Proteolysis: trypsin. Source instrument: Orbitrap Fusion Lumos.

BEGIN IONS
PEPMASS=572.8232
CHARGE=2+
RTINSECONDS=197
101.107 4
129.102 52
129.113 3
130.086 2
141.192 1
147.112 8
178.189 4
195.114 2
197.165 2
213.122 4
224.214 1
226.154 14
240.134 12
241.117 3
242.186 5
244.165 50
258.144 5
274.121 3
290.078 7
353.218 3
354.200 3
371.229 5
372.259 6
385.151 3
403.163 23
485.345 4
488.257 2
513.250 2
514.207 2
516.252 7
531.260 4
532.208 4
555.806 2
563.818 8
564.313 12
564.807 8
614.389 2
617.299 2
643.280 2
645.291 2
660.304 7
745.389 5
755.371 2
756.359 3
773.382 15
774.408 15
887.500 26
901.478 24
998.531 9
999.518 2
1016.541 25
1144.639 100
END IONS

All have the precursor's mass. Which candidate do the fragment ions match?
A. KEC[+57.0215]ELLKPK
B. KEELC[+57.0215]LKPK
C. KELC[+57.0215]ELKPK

C.

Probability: 0.99
Explained peaks: 101.107 -> a1; 129.102 -> y1-H2O; 130.086 -> y1-NH3; 147.112 -> y1; 226.154 -> y2-H2O; 240.134 -> b2-H2O; 241.117 -> b2-NH3; 242.186 -> int LK; 244.165 -> y2; 258.144 -> b2; 274.121 -> int LC[+57.0215]; 290.078 -> int C[+57.0215]E; 353.218 -> b3-H2O; 354.200 -> b3-NH3; 371.229 -> b3; 372.259 -> y3; 385.151 -> int ELC[+57.0215]-H2O; 403.163 -> int ELC[+57.0215]; 485.345 -> y4; 513.250 -> b4-H2O; 516.252 -> int LC[+57.0215]EL; 531.260 -> b4; 532.208 -> int ELC[+57.0215]E; 563.818 -> parent-H2O 2+; 564.313 -> parent-NH3 2+; 614.389 -> y5; 643.280 -> b5-NH3; 660.304 -> b5; 745.389 -> a6; 755.371 -> b6-H2O; 756.359 -> b6-NH3; 773.382 -> b6; 774.408 -> y6; 887.500 -> y7; 901.478 -> b7; 998.531 -> b8; 999.518 -> y8-NH3; 1016.541 -> y8; 1144.639 -> parent